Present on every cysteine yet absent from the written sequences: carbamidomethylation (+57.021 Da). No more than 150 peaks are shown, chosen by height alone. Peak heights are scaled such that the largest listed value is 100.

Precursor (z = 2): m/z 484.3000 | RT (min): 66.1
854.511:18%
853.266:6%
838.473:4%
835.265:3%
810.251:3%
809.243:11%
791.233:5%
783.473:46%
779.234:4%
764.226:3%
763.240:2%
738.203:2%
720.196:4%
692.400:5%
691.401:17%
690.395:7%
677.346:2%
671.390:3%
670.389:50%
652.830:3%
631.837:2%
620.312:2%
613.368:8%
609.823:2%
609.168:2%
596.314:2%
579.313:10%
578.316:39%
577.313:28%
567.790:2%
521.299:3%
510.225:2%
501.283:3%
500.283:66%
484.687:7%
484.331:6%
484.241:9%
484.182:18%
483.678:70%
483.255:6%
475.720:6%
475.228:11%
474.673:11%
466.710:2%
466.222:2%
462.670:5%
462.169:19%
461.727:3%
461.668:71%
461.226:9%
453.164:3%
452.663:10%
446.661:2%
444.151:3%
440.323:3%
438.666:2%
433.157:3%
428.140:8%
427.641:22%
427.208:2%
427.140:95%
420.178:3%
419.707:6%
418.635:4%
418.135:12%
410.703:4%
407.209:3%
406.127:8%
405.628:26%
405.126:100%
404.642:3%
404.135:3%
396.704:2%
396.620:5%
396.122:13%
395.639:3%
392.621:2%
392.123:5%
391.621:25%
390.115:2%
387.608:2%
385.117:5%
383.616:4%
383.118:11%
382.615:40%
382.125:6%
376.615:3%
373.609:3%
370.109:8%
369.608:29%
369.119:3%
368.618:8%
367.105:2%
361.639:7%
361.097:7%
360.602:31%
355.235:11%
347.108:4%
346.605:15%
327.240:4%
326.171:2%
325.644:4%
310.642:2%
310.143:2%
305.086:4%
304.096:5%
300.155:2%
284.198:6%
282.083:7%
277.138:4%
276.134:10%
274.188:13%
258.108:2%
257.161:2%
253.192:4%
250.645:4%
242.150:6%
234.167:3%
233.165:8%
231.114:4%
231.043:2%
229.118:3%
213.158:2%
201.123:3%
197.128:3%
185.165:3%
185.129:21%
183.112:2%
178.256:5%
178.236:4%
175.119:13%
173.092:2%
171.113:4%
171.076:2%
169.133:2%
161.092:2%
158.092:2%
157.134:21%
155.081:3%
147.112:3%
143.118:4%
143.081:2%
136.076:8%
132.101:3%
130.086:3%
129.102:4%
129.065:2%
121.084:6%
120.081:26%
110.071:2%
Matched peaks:
y1 +R 175.12
y2 +V 274.19
y4 +PE 500.28
y4^2 250.65
y5 +I 613.37
y6 +G 670.39
y7 +L 783.47
y8 +A 854.51
b2 +LA 185.13
b4 +LG 355.24
y1-NH3 158.09
y2-NH3 257.16
a2 157.13
a4 327.24
int ALG 242.15
int LGI 284.20
int PEV 326.17
y4+i 501.28
y6+i 671.39
Peptide call: LALGIPEVR
Estimated probability: 0.99
Modified residues: none
Precursor error: -0.8 ppm
Matched intensity: 20%
Residues the ladder does not order: P6-E7
Probably co-isolated: GAFIGLTMR (2+, m/z 483.27): b2 129.07, b3 276.13, y3 407.21, y5 577.31, y6 690.40

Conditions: Sample source (organism): Moorella thermoacetica ATCC 39073. Experimental condition: strain: ATCC 39073. Protease for the digest: trypsin. Peptides were fragmented with HCD and the spectra were recorded on Orbitrap Fusion Lumos.